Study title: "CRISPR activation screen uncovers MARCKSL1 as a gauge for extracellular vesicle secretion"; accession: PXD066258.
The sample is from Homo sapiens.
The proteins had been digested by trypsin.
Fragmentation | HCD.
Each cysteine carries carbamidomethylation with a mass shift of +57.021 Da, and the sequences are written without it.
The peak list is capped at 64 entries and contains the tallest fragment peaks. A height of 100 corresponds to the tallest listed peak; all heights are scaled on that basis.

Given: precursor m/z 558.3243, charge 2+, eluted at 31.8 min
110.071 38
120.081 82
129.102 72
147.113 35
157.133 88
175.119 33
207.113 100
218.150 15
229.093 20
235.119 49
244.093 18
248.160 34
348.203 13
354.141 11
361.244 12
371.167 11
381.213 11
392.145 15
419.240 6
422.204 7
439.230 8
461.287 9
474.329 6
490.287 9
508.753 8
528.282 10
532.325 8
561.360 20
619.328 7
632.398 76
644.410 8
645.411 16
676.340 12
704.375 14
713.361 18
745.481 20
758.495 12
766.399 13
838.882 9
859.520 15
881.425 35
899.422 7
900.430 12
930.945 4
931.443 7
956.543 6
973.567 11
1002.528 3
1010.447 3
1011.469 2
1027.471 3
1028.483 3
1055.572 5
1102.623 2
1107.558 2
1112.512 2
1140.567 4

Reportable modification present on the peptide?
No, there is none to report.

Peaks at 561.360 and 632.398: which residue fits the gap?
The residue mass of alanine (A) is 71.037, which matches the gap of 71.038.

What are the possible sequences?
AANNIASLLTK (very strong, 99%)

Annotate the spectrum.
129.10 y1-H2O; 147.11 y1; 248.16 y2; 354.14 b4-NH3; 361.24 y3; 371.17 b4; 474.33 y4; 561.36 y5; 632.40 y6; 745.48 y7; 859.52 y8; 956.54 y9-NH3; 973.57 y9